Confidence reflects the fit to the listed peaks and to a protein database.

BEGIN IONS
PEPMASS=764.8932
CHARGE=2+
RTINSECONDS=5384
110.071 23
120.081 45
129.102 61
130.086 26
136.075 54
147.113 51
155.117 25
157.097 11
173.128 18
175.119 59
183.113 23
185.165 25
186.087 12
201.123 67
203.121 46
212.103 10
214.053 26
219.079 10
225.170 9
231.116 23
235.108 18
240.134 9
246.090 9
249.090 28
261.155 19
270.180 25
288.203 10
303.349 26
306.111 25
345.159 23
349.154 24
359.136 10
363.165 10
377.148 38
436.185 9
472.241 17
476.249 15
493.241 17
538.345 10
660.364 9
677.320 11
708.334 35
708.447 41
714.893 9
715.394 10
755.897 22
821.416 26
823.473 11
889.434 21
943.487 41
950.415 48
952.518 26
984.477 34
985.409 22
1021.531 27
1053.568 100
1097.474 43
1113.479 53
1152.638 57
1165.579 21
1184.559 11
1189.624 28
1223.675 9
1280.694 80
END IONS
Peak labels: {"immonium H": 110.071, "y1": 175.119, "b2": 249.090, "y2": 288.203, "b3": 306.111, "a4": 349.154, "b4-H2O": 359.136, "b4": 377.148, "y4": 538.345, "y6": 708.447, "y7": 823.473, "y8": 952.518, "y9": 1053.568, "y10": 1152.638, "y11": 1223.675, "y12": 1280.694}
Suggested sequence: TM(+15.99)GAVTEDGLHLIR [99%]
Molecular formula: C64H109N19O22S | Theoretical neutral mass: 1527.7715 Da | Explained intensity: 31% | Neutral mass: 1527.772 Da
Probably co-isolated: VMNAEYLSQTMNK/2 at m/z 764.86, with y1 147.113, b2 231.116, y2 261.155, b3 345.159, y4 493.241, y6 708.334, y7 821.416, y8 984.477, y10 1184.559

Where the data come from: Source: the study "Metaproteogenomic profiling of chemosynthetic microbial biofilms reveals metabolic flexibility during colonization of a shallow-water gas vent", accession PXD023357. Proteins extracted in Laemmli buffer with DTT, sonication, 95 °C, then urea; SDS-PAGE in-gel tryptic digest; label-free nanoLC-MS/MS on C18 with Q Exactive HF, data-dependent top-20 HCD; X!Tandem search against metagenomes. The sample: organism: microbial mat metagenome (Epsilon- and Gammaproteobacteria); material: filamentous microbial biofilm; setting: shallow-water marine gas vent, about 3 m depth; extract: total protein, Laemmli buffer and urea, in-gel trypsin digest; method: label-free nanoLC-MS/MS, C18, Q Exactive HF, data-dependent acquisition. Peptides were produced with trypsin as the protease.